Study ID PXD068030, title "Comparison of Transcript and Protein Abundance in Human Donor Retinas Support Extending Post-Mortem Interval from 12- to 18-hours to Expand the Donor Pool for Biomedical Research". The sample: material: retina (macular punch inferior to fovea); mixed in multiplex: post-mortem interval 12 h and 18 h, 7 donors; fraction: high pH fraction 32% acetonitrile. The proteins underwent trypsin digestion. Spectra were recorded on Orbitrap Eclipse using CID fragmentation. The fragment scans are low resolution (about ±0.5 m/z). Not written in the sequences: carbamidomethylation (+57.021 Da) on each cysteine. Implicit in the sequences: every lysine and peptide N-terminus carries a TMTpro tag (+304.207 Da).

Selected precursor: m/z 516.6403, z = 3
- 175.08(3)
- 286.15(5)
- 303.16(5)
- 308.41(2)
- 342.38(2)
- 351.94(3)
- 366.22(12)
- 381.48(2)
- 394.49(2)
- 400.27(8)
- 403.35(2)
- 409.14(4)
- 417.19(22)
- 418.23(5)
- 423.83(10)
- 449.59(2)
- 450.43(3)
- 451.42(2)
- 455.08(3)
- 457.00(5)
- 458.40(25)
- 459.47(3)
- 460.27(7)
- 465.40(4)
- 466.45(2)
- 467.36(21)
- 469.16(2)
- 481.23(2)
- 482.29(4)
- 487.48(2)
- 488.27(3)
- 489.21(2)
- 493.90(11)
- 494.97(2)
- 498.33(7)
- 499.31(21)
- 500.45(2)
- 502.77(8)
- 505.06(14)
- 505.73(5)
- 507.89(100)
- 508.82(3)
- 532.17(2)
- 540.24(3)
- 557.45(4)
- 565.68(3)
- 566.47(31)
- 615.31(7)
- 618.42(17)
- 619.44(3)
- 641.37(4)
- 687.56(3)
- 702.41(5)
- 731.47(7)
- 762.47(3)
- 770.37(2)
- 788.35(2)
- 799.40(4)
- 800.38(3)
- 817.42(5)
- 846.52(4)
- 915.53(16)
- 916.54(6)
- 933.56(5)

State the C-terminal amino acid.
Arginine (R)

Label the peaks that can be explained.
507.89 b7-H2O^2; 566.47 b8^2; 458.40 b6-H2O^2; 417.19 y3; 499.31 y4-NH3; 467.36 b6^2; 618.42 b3; 915.53 b6-H2O; 366.22 b4^2; 423.83 b5^2; 400.27 y7-H2O^2 or y3-NH3; 615.31 y5; 731.47 b4; 916.54 b6-H2O M+1; 303.16 y2; 286.15 y2-NH3; 817.42 y7; 933.56 b6; 702.41 y6; 799.40 y7-H2O; 846.52 b5; 409.14 y7^2; 175.08 y1; 619.44 b3 M+1; 500.45 y4-NH3 M+1

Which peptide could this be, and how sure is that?
LSLLDSVVNQR
Posterior probability: 99%

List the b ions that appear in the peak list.
b3, b4, b5, b6 and b8.

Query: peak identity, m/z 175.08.
The peak at m/z 175.08 is y1: the last residue (R), charge 1+.

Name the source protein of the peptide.
Nesprin-1 (SYNE1, Q8NF91), residues 6465 to 6475.